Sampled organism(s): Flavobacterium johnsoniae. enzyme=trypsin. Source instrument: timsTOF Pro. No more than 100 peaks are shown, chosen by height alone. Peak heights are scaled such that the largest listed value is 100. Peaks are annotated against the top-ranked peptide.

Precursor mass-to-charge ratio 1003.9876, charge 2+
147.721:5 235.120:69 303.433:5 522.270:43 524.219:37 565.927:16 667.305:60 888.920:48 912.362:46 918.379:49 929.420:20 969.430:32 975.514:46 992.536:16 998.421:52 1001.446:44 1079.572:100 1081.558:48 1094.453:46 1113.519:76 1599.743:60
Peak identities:
992.536 y9+
1079.572 y10+ +S
522.270 b4+
975.514 y9-NH3+
998.421 b8-NH3+
Top candidate: NFFLENYSNEAITGLFK, probability 0.60